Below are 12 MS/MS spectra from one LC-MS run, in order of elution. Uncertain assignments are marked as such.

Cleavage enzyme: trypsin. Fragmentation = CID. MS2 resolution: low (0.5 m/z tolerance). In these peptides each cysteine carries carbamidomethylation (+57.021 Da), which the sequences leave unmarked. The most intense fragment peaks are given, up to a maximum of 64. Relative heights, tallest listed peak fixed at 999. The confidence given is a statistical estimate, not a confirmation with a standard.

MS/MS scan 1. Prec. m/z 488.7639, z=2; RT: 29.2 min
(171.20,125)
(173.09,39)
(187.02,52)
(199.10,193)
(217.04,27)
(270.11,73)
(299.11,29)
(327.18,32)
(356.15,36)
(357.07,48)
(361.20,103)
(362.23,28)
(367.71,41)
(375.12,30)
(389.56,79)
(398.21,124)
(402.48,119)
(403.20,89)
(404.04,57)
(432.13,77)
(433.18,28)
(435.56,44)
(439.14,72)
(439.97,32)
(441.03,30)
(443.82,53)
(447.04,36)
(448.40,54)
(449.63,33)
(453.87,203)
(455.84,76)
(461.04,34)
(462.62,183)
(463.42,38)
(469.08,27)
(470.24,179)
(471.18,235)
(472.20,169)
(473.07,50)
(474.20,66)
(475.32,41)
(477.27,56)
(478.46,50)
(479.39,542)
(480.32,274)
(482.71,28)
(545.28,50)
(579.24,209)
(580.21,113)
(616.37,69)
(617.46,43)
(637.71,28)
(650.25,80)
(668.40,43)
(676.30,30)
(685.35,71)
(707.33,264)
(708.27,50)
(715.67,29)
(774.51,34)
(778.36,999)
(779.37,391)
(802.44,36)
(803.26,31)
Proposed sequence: VVAGAFAGER [secure, 99%]
Peaks accounted for:
| m/z | ion |
|---|---|
| 778.36 | y8 |
| 479.39 | precursor-H2O^2+ |
| 779.37 | y8 13C |
| 707.33 | y7 |
| 579.24 | y5 |
| 199.10 | b2 |
| 171.20 | a2 |
| 398.21 | b5 |
| 361.20 | y3 |
| 650.25 | y6 |
| 432.13 | y4 |
| 270.11 | b3 |
| 616.37 | b7 |
| 545.28 | b6 |
| 708.27 | y7 13C |
| 802.44 | b9 |
| 327.18 | b4 |
| 299.11 | a4 |
| 362.23 | y3 13C |
| 433.18 | y4 13C |

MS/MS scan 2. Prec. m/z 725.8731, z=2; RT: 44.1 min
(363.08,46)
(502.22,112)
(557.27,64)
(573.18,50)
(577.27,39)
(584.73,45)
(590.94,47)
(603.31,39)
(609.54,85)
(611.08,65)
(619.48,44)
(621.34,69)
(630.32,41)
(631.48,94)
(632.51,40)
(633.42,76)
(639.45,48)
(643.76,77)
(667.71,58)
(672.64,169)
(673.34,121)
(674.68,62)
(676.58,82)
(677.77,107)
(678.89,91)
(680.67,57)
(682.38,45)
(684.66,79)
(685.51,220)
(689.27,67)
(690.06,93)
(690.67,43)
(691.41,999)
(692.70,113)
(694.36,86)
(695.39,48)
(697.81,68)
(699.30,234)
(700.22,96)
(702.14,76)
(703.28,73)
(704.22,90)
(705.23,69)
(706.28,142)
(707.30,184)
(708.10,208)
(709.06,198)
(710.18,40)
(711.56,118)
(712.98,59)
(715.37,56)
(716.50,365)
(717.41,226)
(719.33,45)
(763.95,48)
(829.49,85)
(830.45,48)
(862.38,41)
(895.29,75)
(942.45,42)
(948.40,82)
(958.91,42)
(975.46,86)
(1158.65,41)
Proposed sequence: YESGALVVEGAAAGR isolated at M+1 [uncertain, 45%]
Peaks accounted for:
| m/z | ion |
|---|---|
| 716.50 | precursor-H2O^2+ |
| 502.22 | y6 |
| 631.48 | y7 |
| 829.49 | y9 |
| 948.40 | b9 |
| 621.34 | b6 |
| 830.45 | y9 13C |
| 942.45 | y10 |
| 632.51 | y7 13C |
| 603.31 | b6-H2O |

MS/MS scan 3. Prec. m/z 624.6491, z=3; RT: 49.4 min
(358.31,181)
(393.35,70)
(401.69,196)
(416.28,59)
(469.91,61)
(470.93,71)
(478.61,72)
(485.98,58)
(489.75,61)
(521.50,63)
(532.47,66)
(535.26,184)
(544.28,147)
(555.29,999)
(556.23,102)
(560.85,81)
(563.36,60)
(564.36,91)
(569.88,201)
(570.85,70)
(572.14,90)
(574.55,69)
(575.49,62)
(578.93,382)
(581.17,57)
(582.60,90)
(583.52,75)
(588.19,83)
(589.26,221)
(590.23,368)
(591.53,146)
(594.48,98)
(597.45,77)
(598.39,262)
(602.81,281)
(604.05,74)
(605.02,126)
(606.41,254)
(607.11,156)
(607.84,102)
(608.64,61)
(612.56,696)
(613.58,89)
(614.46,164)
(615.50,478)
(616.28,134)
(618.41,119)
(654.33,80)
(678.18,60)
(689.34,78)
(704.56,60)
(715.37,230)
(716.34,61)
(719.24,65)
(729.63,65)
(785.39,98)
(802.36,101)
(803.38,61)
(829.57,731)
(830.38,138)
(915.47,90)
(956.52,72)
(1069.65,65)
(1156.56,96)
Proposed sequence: EFDHINTVLSPTTPGSR isolated at M+1 [favoured, 80%]
Peaks accounted for:
| m/z | ion |
|---|---|
| 615.50 | y12^2+ |
| 578.93 | b10^2+ |
| 606.41 | y12-H2O^2+ |
| 715.37 | y7 |
| 569.88 | b10-H2O^2+ |
| 401.69 | y8^2+ |
| 535.26 | b9^2+ |
| 358.31 | y7^2+ |
| 802.36 | y8 |
| 785.39 | y8-NH3 |
| 1156.56 | b10 |
| 915.47 | y9 |
| 956.52 | b8 |
| 1069.65 | b9 |
| 716.34 | y7 13C |
| 803.38 | y8 13C |
| 416.28 | y4 |

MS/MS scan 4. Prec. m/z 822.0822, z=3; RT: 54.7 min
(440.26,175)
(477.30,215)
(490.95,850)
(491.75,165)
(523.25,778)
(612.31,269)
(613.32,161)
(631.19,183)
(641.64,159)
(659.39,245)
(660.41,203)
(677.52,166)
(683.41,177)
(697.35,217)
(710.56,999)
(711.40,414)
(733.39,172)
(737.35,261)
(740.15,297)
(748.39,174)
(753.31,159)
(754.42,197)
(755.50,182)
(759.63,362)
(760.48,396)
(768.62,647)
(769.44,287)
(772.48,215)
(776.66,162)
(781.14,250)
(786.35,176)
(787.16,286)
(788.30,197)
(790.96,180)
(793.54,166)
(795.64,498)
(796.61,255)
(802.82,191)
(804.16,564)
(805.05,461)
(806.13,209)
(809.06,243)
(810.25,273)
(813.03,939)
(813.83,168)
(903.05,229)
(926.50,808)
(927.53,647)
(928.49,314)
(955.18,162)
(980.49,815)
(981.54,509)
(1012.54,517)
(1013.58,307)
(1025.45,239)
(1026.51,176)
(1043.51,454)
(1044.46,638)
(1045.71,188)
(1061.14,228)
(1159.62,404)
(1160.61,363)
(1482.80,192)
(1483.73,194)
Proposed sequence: TVEAIEETAVPAAAEPEAAPAAEPK isolated at M+2 [probable, 90%]
Peaks accounted for:
| m/z | ion |
|---|---|
| 710.56 | y15^2+ |
| 490.95 | y10^2+ |
| 980.49 | y10 |
| 981.54 | y10 13C |
| 795.64 | y17^2+ |
| 1043.51 | b10 |
| 612.31 | y6 |
| 737.35 | y8-NH3 |
| 1025.45 | b10-H2O |
| 772.48 | b7 |
| 754.42 | y8 |
| 1483.73 | b15 13C |
| 1482.80 | b15 |
| 1045.71 | b22^2+ |
| 683.41 | y7 |
| 1026.51 | b10-H2O 13C |
| 677.52 | b14^2+ |

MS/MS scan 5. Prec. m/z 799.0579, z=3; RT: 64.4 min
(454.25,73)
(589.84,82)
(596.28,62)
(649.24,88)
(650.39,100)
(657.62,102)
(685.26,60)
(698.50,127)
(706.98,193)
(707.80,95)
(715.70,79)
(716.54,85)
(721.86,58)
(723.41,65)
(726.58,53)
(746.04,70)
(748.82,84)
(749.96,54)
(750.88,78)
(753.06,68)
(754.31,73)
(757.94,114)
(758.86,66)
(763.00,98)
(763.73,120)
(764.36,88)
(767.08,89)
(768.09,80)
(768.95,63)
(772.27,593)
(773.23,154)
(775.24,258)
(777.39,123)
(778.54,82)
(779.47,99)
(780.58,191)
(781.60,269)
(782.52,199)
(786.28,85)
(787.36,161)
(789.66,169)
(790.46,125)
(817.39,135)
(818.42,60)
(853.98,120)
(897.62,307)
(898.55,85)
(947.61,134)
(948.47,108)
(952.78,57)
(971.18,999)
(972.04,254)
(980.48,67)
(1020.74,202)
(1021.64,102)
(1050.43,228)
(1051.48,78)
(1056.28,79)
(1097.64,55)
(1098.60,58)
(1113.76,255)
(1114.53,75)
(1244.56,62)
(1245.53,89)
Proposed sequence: APDAVFSTAATALKPDDAFDTNR isolated at M+1 [secure, 99%]
Peaks accounted for:
| m/z | ion |
|---|---|
| 971.18 | y18^2+ |
| 897.62 | y17^2+ |
| 775.24 | y22^3+ |
| 1113.76 | y21^2+ |
| 1050.43 | y9 |
| 1020.74 | y19^2+ |
| 853.98 | y16^2+ |
| 589.84 | y10^2+ |
| 1056.28 | y20^2+ |
| 1051.48 | y9 13C |
| 454.25 | b5 |

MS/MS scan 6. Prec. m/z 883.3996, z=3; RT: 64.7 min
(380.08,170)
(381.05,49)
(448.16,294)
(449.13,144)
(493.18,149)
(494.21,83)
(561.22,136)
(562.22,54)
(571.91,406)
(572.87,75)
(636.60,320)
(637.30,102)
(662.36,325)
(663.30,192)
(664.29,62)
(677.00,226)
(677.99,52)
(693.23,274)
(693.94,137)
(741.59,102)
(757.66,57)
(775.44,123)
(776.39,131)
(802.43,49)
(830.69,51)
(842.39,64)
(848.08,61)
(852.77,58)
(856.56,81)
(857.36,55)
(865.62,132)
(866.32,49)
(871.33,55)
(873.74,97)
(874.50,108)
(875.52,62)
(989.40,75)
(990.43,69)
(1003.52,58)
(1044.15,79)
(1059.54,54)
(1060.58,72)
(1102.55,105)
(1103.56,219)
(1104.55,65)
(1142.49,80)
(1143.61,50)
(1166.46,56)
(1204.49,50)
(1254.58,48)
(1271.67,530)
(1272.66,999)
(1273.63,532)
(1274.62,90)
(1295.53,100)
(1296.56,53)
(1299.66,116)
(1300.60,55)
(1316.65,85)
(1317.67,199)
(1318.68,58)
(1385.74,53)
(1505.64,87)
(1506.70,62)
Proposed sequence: SELLDDNTDYEPLPGGEQICPER isolated at M+1 [probable, 90%]
Peaks accounted for:
| m/z | ion |
|---|---|
| 1271.67 | y22-H2O^2+ |
| 571.91 | y10^2+ |
| 677.00 | y12^2+ |
| 561.22 | y4 |
| 741.59 | y13^2+ |
| 1295.53 | b11 |
| 1505.64 | b13 |
| 1142.49 | y10 |
| 1044.15 | b19^2+ |
| 1506.70 | b13 13C |
| 1003.52 | b9 |
| 1166.46 | b10 |
| 562.22 | y4 13C |
| 1296.56 | b11 13C |
| 1143.61 | y10 13C |
| 802.43 | y6 |

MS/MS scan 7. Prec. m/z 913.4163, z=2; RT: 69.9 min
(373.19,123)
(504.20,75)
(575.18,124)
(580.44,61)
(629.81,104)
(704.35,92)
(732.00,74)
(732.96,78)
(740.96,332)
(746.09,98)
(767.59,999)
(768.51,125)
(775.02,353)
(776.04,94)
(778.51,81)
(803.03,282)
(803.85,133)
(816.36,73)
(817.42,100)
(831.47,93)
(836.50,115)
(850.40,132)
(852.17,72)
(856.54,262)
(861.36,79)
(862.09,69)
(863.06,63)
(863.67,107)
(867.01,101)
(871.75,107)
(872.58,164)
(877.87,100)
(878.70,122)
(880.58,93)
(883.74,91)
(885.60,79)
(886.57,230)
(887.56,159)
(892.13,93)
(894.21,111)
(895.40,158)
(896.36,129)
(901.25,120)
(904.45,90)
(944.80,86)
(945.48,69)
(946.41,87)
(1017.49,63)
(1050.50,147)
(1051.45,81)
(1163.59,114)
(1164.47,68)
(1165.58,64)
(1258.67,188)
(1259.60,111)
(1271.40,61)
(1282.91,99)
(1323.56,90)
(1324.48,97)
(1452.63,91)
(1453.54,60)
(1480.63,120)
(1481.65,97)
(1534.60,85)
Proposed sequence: GYAPICLGYEDFYTR isolated at M+1 [uncertain, 50%]
Peaks accounted for:
| m/z | ion |
|---|---|
| 767.59 | y12^2+ |
| 803.03 | y13^2+ |
| 1050.50 | y8 |
| 1163.59 | y9 |
| 1323.56 | y10 |
| 1051.45 | y8 13C |
| 1164.47 | y9 13C |

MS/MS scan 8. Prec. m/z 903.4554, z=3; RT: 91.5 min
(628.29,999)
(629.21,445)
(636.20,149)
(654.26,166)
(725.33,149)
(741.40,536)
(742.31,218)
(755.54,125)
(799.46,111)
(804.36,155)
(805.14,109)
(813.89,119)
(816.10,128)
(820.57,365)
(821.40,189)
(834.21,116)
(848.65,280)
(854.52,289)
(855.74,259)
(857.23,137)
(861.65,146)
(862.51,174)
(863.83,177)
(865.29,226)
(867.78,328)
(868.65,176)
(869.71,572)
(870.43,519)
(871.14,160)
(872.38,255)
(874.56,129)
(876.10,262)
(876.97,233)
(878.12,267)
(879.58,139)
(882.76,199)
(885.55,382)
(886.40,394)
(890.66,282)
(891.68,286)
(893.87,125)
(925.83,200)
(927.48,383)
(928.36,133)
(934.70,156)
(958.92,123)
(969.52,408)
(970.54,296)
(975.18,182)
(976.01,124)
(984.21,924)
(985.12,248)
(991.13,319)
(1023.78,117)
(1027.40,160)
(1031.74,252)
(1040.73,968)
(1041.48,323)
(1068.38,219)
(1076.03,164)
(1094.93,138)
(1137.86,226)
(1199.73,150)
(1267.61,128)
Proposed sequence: VMSDYGYSIEHILMVDIIPDAAVR isolated at M+1 [probable, 90%]
Peaks accounted for:
| m/z | ion |
|---|---|
| 628.29 | y6 |
| 1040.73 | b18^2+ |
| 984.21 | b17^2+ |
| 869.71 | b15^2+ |
| 741.40 | y7 |
| 629.21 | y6 13C |
| 969.52 | y9 |
| 927.48 | b16^2+ |
| 820.57 | b14^2+ |
| 970.54 | y9 13C |
| 854.52 | y8 |
| 742.31 | y7 13C |
| 1199.73 | y11 |

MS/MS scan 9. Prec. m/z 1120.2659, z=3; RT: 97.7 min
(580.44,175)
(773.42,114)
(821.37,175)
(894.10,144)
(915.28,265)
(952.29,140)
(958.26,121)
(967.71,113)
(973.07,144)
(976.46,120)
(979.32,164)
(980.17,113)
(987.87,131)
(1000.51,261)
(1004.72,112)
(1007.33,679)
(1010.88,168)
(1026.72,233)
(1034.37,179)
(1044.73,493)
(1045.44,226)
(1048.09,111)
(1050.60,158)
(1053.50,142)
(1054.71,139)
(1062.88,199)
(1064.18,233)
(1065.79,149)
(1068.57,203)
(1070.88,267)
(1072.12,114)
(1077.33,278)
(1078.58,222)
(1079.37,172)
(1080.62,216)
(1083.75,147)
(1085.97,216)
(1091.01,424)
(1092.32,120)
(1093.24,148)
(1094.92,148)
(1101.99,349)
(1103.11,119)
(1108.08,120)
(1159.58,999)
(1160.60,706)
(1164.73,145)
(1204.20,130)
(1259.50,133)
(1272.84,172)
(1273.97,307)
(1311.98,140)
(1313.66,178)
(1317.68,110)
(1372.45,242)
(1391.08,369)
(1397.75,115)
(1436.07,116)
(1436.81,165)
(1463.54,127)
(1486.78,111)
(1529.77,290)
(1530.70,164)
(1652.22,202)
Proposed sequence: LEILDLSGNASSLSEPSVVSSLPQLQELYLR isolated at M+1 [probable, 90%]
Peaks accounted for:
| m/z | ion |
|---|---|
| 1159.58 | y9 |
| 1160.60 | y9 13C |
| 1091.01 | b22-H2O^2+ |
| 1529.77 | b15 |
| 915.28 | y16^2+ |
| 1000.51 | b20^2+ |
| 1026.72 | b10 |
| 1313.66 | b13 |
| 580.44 | y9^2+ |
| 821.37 | y6 |
| 1272.84 | y10 |
| 1530.70 | b15 13C |
| 1259.50 | y23^2+ |
| 1397.75 | b27^2+ |
| 773.42 | y13^2+ |

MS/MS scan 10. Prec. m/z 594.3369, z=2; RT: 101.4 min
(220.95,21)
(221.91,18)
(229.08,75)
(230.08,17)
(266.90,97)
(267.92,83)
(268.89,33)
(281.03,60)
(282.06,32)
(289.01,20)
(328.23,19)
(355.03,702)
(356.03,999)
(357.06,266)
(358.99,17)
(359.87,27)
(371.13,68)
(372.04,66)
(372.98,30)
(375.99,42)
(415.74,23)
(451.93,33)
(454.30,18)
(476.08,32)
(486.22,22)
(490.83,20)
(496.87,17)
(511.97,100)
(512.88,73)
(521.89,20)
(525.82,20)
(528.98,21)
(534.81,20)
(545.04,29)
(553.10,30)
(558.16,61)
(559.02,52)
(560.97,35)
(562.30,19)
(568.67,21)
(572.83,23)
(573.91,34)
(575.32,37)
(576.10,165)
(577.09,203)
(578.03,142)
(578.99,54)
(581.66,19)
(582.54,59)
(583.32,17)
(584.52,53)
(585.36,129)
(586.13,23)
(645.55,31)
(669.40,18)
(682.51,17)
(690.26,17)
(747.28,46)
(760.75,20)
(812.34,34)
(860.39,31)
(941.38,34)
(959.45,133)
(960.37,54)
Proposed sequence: DLVLGSGGLFPL [favoured, 70%]
Peaks accounted for:
| m/z | ion |
|---|---|
| 959.45 | y10 or b10 |
| 747.28 | y8 |
| 812.34 | b9 |
| 860.39 | y9 |

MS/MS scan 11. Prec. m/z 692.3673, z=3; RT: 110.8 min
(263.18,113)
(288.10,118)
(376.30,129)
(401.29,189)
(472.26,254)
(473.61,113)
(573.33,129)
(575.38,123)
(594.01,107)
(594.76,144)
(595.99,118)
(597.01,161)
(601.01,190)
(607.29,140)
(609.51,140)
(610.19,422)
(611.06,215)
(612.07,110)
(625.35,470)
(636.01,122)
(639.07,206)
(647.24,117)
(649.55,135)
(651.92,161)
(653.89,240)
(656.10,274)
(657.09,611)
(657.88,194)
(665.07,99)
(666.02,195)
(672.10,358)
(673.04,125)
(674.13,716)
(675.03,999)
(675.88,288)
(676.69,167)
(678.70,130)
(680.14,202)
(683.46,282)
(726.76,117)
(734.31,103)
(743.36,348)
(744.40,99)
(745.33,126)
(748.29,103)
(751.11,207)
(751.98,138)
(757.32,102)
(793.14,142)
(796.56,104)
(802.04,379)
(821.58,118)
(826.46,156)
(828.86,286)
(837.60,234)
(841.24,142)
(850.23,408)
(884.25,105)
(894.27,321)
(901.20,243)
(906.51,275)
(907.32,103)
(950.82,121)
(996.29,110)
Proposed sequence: DFLGTADYLATYGITALIR isolated at M+1 [probable, 90%]
Peaks accounted for:
| m/z | ion |
|---|---|
| 850.23 | y16^2+ |
| 802.04 | b15^2+ |
| 743.36 | y7 |
| 894.27 | b17^2+ |
| 906.51 | y8 or y17^2+ |
| 472.26 | y4 |
| 837.60 | b16^2+ |
| 401.29 | y3 |
| 573.33 | y5 |
| 288.10 | y2 |
| 821.58 | y15^2+ |
| 263.18 | b2 |
| 996.29 | b9 |
| 744.40 | y7 13C |

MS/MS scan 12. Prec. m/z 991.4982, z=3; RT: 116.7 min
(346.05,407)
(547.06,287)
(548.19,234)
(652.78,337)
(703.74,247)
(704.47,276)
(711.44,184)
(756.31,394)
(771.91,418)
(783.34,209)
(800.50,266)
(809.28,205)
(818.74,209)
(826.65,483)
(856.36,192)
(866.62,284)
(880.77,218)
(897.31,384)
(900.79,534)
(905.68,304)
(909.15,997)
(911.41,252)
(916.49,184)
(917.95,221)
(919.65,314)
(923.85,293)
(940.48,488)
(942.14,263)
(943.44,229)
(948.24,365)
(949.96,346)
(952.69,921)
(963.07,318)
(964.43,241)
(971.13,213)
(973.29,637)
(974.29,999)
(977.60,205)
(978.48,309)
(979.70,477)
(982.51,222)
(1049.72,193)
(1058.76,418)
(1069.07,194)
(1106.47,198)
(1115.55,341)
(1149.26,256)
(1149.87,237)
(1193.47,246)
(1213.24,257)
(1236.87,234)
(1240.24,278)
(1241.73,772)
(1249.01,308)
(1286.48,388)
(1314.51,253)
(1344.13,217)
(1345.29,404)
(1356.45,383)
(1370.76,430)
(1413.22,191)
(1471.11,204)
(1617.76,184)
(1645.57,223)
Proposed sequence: GLNFDPVISAILDPIIQMCEQ[+0.9840]AAEAQK [outside chance, 10%]; else GLNFDPVISAILDPIIQMCEQAAEAQ[+0.9840]K [outside chance, 10%]; else GLNFDPVISAILDPIIQ[+0.9840]MCEQAAEAQK [outside chance, 10%]; else GLNFDPVISAILDPIIQMCEQAAEAQK isolated at M+1 [outside chance, 5%]
Either deamidation, or the instrument picked a heavier isotope.
Peaks accounted for, taking the likeliest candidate:
| m/z | ion |
|---|---|
| 346.05 | y3 |
| 1115.55 | y20^2+ |
| 923.85 | y16^2+ |
| 547.06 | b5 |
| 704.47 | y12^2+ |
| 800.50 | y14-H2O^2+ |
| 1314.51 | b24^2+ |
| 943.44 | b9 |
| 971.13 | y17-H2O^2+ |
| 783.34 | b15^2+ |
| 809.28 | y14^2+ |
| 1049.72 | b19^2+ |
| 856.36 | b8 |
| 1617.76 | y14 |